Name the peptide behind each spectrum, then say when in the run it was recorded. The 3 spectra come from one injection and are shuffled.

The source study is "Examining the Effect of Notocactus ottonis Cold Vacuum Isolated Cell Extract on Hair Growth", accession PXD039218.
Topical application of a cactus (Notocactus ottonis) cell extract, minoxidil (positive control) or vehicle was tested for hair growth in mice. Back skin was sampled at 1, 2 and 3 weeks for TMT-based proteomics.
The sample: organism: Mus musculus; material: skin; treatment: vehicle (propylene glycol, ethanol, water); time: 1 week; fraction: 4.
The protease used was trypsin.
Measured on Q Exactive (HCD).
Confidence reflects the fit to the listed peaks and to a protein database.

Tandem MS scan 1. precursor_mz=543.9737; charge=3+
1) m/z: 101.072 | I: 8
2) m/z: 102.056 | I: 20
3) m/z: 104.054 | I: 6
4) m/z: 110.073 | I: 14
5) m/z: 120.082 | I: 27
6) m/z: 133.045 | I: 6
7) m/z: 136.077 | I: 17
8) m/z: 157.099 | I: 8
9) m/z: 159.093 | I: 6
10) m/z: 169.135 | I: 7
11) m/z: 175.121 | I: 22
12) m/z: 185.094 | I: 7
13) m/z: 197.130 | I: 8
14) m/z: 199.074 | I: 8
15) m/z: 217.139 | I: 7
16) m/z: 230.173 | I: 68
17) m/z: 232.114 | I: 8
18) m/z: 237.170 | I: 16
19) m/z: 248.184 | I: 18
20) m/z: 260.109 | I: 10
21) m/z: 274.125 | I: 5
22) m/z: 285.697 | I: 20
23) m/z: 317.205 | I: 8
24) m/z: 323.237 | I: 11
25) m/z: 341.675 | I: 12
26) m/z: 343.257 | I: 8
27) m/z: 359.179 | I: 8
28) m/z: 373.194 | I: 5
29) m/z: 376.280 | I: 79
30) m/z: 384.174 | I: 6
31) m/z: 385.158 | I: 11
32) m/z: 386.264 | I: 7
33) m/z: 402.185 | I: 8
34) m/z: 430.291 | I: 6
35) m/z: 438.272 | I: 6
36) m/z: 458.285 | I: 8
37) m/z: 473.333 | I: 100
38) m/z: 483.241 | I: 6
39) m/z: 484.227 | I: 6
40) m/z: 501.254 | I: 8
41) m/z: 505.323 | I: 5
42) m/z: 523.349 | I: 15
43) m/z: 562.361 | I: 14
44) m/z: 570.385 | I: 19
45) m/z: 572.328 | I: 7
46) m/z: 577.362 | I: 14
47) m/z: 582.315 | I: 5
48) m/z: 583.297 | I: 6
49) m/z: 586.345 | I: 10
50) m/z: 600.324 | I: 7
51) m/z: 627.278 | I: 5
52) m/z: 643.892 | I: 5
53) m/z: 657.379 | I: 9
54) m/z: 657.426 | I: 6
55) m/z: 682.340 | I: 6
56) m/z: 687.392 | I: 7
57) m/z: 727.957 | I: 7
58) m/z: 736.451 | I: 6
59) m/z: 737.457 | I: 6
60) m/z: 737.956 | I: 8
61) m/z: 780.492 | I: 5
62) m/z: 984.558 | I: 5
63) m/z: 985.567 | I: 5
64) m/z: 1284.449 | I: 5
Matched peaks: 376.28 is y1 +K[TMT6plex], 473.33 is y2 +P, 237.17 is y2++, 570.39 is y3 +P, 285.70 is y3++, 657.43 is y4 +S, 402.19 is b3 +QIC[Carbamidomethyl], 501.25 is b4 +V, 600.32 is b5 +V, 384.17 is b3-H2O, 385.16 is b3-NH3, 483.24 is b4-H2O, 484.23 is b4-NH3, 582.32 is b5-H2O, 583.30 is b5-NH3, 101.07 is a1, 572.33 is a5, 359.18 is C[Carbamidomethyl]VV internal, 373.19 is IC[Carbamidomethyl]V internal, 102.06 is imm(E), 104.05 is imm(M), 133.05 is imm(C(cam)), 230.17 is cleaved tag
Leading candidate: QIC[Carbamidomethyl]VVMLESPPK[TMT6plex] (very strong, 99%)
tR = 63.5 min

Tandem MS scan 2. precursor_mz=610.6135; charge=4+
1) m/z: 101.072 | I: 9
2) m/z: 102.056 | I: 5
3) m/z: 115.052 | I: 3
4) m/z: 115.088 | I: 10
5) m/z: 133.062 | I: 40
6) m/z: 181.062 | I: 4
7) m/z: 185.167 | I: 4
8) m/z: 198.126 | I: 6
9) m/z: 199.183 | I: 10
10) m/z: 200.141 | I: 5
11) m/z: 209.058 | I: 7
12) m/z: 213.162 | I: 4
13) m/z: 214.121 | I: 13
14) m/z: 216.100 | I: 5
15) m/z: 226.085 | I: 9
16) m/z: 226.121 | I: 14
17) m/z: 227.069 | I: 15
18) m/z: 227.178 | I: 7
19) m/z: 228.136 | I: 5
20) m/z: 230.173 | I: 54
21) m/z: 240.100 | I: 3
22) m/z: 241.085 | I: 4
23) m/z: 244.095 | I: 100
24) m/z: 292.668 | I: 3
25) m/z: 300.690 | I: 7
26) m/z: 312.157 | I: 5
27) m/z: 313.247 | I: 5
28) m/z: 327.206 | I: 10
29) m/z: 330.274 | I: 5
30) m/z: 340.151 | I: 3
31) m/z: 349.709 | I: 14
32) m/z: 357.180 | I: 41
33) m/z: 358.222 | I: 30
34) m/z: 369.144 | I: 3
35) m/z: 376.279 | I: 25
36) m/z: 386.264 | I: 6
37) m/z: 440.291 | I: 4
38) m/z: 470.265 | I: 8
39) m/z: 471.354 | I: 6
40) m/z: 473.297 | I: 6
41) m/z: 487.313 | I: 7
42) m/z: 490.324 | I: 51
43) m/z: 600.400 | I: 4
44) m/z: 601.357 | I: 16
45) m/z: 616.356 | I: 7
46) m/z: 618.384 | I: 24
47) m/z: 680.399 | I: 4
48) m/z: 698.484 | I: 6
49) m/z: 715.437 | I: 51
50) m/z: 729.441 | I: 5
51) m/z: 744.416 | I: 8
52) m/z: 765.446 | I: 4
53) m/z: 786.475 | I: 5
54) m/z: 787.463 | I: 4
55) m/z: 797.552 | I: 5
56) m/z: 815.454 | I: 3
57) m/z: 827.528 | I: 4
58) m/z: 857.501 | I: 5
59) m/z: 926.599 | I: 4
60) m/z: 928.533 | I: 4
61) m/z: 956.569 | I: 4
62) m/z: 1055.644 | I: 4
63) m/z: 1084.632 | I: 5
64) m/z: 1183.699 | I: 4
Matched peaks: 376.28 is y1 +K[TMT6plex], 490.32 is y2 +N, 618.38 is y3 +Q, 715.44 is y4 +P, 358.22 is y4++, 786.48 is y5 +A, 765.45 is y9++, 244.10 is b2 +DQ, 357.18 is b3 +L, 470.27 is b4 +I, 473.30 is y2-NH3, 601.36 is y3-NH3, 349.71 is y4-NH3++, 226.09 is b2-H2O, 227.07 is b2-NH3, 340.15 is b3-NH3, 216.10 is a2, 185.17 is IV-CO internal, 198.13 is PQ-CO internal, 199.18 is LI-CO internal, 213.16 is IV internal, 226.12 is PQ internal, 227.18 is LI internal, 471.35 is LK[TMT6plex] internal, 487.31 is K[TMT6plex]E internal, 600.40 is LK[TMT6plex]E internal, 616.36 is K[TMT6plex]EE internal, 729.44 is LK[TMT6plex]EE internal, 744.42 is K[TMT6plex]EEQ internal, 101.07 is imm(Q), 102.06 is imm(E), 230.17 is cleaved tag
Leading candidate: DQLIVDLLK[TMT6plex]EEQAPQNK[TMT6plex] (strong, 90%)
tR = 74.1 min

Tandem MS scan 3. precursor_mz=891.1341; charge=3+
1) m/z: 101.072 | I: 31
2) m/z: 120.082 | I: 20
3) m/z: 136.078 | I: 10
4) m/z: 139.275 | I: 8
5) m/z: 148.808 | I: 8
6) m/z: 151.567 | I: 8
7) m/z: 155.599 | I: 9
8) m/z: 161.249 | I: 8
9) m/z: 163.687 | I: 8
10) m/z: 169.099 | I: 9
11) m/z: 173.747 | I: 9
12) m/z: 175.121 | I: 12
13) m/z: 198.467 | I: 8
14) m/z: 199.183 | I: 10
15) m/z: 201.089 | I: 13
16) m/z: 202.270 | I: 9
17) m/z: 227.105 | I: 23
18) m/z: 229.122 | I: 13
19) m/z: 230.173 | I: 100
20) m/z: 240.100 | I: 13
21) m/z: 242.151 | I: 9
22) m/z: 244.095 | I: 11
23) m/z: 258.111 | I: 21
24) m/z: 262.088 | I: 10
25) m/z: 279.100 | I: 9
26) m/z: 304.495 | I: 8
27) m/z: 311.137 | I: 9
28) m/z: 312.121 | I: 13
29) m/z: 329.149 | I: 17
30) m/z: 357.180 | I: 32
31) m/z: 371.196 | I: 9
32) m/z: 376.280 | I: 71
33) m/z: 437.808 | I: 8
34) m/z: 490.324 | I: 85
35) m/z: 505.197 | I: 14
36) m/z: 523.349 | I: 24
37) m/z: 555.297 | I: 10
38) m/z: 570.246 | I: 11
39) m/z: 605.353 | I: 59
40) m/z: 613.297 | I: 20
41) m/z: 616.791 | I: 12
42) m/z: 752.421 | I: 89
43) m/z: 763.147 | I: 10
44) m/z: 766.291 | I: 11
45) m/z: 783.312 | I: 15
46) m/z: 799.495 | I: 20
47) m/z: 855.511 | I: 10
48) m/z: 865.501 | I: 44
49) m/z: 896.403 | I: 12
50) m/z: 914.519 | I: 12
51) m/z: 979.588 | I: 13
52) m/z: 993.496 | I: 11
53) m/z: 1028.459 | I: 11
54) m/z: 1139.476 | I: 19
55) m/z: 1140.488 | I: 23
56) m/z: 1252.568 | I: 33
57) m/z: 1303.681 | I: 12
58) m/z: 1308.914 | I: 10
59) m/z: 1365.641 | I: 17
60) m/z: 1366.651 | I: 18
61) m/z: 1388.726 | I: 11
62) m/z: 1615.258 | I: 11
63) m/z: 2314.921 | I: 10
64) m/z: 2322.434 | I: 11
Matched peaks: 376.28 is y1 +K[TMT6plex], 490.32 is y2 +N, 605.35 is y3 +D, 752.42 is y4 +F, 865.50 is y5 +I, 229.12 is b2 +ID, 357.18 is b3 +Q, 1139.48 is b9, 570.25 is b9++, 1252.57 is b10 +L, 1365.64 is b11 +I, 201.09 is EA internal, 240.10 is QE-H2O internal, 242.15 is QL internal, 244.10 is DQ internal, 258.11 is QE internal, 311.14 is QEA-H2O internal, 329.15 is QEA internal, 371.20 is QLE internal, 101.07 is imm(Q), 120.08 is imm(F), 230.17 is cleaved tag, 1140.49 is b9 13C, 1366.65 is b11 13C
Leading candidate: IDQLEC[Carbamidomethyl]DHQLIQEALIFDNK[TMT6plex] (very strong, 99%)
tR = 90.3 min